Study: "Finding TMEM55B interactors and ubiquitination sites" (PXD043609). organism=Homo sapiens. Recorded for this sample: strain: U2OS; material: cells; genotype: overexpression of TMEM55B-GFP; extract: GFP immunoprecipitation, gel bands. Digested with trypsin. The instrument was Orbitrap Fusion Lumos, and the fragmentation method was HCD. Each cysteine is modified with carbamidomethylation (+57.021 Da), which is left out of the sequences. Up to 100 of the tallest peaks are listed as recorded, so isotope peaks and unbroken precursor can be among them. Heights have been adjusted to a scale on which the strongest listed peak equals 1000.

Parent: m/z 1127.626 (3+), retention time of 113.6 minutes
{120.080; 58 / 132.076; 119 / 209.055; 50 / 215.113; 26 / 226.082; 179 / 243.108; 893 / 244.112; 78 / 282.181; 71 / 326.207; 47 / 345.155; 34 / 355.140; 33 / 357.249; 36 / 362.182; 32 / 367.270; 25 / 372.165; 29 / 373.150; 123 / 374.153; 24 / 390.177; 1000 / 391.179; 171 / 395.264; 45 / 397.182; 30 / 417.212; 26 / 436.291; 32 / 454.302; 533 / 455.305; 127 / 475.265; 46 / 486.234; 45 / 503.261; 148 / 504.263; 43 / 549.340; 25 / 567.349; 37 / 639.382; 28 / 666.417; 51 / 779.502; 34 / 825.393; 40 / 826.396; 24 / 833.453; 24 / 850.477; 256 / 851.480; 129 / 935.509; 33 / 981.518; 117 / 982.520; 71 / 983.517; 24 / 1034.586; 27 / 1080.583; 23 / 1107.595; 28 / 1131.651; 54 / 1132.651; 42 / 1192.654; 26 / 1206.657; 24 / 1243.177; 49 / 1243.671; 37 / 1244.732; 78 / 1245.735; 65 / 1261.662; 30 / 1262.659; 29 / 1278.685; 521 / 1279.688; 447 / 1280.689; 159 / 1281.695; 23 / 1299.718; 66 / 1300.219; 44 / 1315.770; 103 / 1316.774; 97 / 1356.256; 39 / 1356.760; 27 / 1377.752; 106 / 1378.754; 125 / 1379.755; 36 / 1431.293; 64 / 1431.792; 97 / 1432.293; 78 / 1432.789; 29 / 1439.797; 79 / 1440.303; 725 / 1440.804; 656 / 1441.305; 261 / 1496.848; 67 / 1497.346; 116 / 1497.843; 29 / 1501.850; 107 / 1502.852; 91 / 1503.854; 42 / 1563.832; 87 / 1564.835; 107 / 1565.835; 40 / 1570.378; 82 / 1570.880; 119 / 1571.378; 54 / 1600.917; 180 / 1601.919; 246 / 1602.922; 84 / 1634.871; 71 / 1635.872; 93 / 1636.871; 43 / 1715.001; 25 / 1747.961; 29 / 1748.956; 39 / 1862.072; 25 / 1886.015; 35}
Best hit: NQFLPALITAVLTNHLAWVPTVMPNGQPPIK
Est. probability: 0.99
Modifications: none
Chemical formula: C158H250N40O40S
Calculated monoisotopic mass: 3379.8479 Da
Bond coverage: 15 of 30
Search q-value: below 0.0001
Taxon: Homo sapiens
Neutral mass: 3379.856 Da
Stretches of unproven order: N1-Q2, P5-N14, P20-T21, P24-N25, G26-Q27, P29-K31
Peaks accounted for: 120.080 = imm. F | 215.113 = a2 | 226.082 = b2-NH3 | 243.108 = b2 | 244.112 = b2 M+1 | 282.181 = internal-LPA | 357.249 = y3 | 362.182 = a3 | 372.165 = b3-H2O | 373.150 = b3-NH3 | 374.153 = b3-NH3 M+1 | 390.177 = b3 | 391.179 = b3 M+1 | 395.264 = internal-LPAL | 397.182 = internal-PNGQ | 436.291 = y4-H2O | 454.302 = y4 | 455.305 = y4 M+1 | 475.265 = a4 | 486.234 = b4-NH3 | 503.261 = b4 | 504.263 = b4 M+1 | 567.349 = internal-PALITA | 639.382 = y6 | 833.453 = y8-NH3 | 850.477 = y8 | 851.480 = y8 M+1 | 981.518 = y9 | 982.520 = y9 M+1 | 983.517 = y9 M+2 | 1080.583 = y10 | 1261.662 = y12-NH3 | 1262.659 = y12-NH3 M+1 | 1278.685 = y12 | 1279.688 = y12 M+1 | 1280.689 = y12 M+2 | 1281.695 = y12 M+3 | 1377.752 = y13 | 1378.754 = y13 M+1 | 1379.755 = y13 M+2 | 1431.293 = y27-NH3²⁺ | 1431.792 = y27-NH3²⁺ M+1 | 1432.293 = y27-NH3²⁺ M+2 | 1432.789 = y27-NH3²⁺ M+3 | 1439.797 = y27²⁺ | 1496.848 = b14 | 1497.843 = b14 M+1 | 1563.832 = y14 | 1564.835 = y14 M+1 | 1565.835 = y14 M+2 | 1634.871 = y15 | 1635.872 = y15 M+1 | 1636.871 = y15 M+2 | 1747.961 = y16 | 1748.956 = y16 M+1